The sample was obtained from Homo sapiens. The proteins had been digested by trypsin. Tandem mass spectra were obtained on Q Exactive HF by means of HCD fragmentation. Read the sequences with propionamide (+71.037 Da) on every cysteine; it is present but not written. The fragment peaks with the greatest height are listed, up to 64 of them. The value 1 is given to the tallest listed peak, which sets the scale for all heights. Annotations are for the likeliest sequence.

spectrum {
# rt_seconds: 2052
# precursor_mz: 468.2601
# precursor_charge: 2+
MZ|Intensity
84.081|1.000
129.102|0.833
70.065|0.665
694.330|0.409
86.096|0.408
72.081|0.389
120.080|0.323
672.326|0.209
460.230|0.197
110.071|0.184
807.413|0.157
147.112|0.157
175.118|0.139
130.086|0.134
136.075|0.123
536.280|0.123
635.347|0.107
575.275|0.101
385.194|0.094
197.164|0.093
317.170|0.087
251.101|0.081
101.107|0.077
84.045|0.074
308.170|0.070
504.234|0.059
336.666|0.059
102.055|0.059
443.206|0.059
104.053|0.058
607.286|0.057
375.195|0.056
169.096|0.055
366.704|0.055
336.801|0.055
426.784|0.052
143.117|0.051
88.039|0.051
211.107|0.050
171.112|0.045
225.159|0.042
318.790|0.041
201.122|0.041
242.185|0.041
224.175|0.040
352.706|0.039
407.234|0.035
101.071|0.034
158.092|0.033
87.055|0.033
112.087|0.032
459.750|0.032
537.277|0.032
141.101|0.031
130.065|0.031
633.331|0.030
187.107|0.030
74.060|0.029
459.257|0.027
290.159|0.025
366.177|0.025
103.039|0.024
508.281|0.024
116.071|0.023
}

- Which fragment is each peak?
  175.118 y1, 460.230 y4, 694.330 y6, 807.413 y7, 242.185 b2, 158.092 y1-NH3, 443.206 y4-NH3, 224.175 b2-H2O, 225.159 b2-NH3, 101.107 a1, 70.065 imm. P, 84.081 imm. K-NH3, 86.096 imm. L/I, 104.053 imm. M, 112.087 imm. R-NH3, 120.080 imm. F

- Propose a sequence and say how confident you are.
  KLSFPMGR
How sure: almost certain, 99%
Other possibilities: none in contention

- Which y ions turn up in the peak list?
  y1, y4, y6 and y7.

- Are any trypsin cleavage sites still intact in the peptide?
  Missed sites: 1, after K1.

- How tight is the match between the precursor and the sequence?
  Error in ppm: -0.2 (calculated m/z 468.2602).

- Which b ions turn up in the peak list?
  b2.